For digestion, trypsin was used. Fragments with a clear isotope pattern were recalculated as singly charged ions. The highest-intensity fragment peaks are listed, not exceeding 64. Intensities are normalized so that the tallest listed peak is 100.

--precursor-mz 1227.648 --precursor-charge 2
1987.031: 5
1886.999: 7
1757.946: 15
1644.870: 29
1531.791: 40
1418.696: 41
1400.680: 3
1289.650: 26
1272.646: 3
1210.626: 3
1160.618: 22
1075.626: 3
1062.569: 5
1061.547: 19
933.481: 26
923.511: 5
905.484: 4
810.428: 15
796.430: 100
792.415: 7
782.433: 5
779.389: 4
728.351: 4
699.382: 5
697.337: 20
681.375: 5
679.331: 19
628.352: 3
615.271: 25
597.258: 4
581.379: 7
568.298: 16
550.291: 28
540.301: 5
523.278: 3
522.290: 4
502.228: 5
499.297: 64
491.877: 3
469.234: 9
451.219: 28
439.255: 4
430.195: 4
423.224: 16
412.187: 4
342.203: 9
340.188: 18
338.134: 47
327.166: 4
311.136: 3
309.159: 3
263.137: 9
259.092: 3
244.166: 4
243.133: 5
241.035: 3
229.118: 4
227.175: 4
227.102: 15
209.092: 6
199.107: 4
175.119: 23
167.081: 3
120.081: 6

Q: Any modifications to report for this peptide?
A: No, there is none to report.

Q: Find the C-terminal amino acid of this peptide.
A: Arginine (R)

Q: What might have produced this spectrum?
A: EPELVELLLEEVQHPAEPVQR, probability 0.99

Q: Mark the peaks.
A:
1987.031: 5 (unassigned)
1886.999: 7 (y16)
1757.946: 15 (y15)
1644.870: 29 (y14)
1531.791: 40 (y13)
1418.696: 41 (y12)
1400.680: 3 (y12-H2O)
1289.650: 26 (y11)
1272.646: 3 (y11-NH3)
1210.626: 3 (unassigned)
1160.618: 22 (y10)
1075.626: 3 (unassigned)
1062.569: 5 (unassigned)
1061.547: 19 (y9)
933.481: 26 (y8)
923.511: 5 (b8)
905.484: 4 (b8-H2O)
810.428: 15 (b7)
796.430: 100 (y7)
792.415: 7 (b7-H2O)
782.433: 5 (a7)
779.389: 4 (y7-NH3)
728.351: 4 (unassigned)
699.382: 5 (y6)
697.337: 20 (b6)
681.375: 5 (y6-H2O)
679.331: 19 (b6-H2O)
628.352: 3 (y5)
615.271: 25 (unassigned)
597.258: 4 (unassigned)
581.379: 7 (unassigned)
568.298: 16 (b5)
550.291: 28 (b5-H2O)
540.301: 5 (a5)
523.278: 3 (unassigned)
522.290: 4 (unassigned)
502.228: 5 (unassigned)
499.297: 64 (y4)
491.877: 3 (unassigned)
469.234: 9 (b4)
451.219: 28 (b4-H2O)
439.255: 4 (int(PELV))
430.195: 4 (unassigned)
423.224: 16 (unassigned)
412.187: 4 (unassigned)
342.203: 9 (int(ELV))
340.188: 18 (int(PEL))
338.134: 47 (b3-H2O)
327.166: 4 (unassigned)
311.136: 3 (unassigned)
309.159: 3 (unassigned)
263.137: 9 (unassigned)
259.092: 3 (int(EE))
244.166: 4 (unassigned)
243.133: 5 (int(EL))
241.035: 3 (unassigned)
229.118: 4 (int(VE))
227.175: 4 (int(LL))
227.102: 15 (b2)
209.092: 6 (b2-H2O)
199.107: 4 (a2)
175.119: 23 (y1)
167.081: 3 (unassigned)
120.081: 6 (unassigned)